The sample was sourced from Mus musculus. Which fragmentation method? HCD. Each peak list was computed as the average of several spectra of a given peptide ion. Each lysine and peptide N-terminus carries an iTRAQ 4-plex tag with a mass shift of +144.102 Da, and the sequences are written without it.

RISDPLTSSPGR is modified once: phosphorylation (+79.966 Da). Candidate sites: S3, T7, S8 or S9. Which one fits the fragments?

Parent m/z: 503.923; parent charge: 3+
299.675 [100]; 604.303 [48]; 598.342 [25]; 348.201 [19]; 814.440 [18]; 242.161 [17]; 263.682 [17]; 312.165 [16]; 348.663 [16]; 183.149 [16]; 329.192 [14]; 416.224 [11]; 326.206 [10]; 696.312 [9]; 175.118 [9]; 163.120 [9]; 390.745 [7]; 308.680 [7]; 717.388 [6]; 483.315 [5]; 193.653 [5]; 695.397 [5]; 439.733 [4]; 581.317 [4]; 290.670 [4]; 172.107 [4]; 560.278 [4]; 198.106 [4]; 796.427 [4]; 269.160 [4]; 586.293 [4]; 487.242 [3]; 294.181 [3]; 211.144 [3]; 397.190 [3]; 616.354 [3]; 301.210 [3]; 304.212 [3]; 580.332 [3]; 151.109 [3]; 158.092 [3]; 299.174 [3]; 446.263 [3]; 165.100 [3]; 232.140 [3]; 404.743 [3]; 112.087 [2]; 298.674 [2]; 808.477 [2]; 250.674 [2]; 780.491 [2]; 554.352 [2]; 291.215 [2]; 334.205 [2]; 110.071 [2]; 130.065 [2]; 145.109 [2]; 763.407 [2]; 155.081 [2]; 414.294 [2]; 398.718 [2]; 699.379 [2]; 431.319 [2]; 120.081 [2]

Take b4^2 at 348.663, y6 at 604.303 and y8 at 814.440: this evidence fits S3 and not T7. S3 fits b4^2 at 348.663, y6 at 604.303 and y8 at 814.440; the alternative, S8, fails to. Looking at b4^2 at 348.663, y6 at 604.303 and y8 at 814.440, the match is with S3, not with S9. The site is S3, that is, RIS(ph)DPLTSSPGR.

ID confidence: firm, 99%
Identified fragments:
299.675	b4-H3PO4^2
604.303	y6
598.342	b4-H3PO4
348.201	b5-H3PO4^2
814.440	y8
242.161	b3-H3PO4^2
312.165	y3-NH3
348.663	b4^2
183.149	int PL-CO
329.192	y3
416.224	y4
696.312	b4
175.118	y1
717.388	y7
483.315	b3-H3PO4
695.397	b5-H3PO4
796.427	y8-H2O
586.293	y6-H2O
211.144	int PL
397.190	b5^2
301.210	b1
151.109	b1^2
158.092	y1-NH3
165.100	y3^2
232.140	y2
404.743	b6-H3PO4^2
112.087	R-NH3 immonium
808.477	b6-H3PO4
145.109	tag ion
155.081	int PG
414.294	b2
398.718	y8-H2O^2
699.379	y7-H2O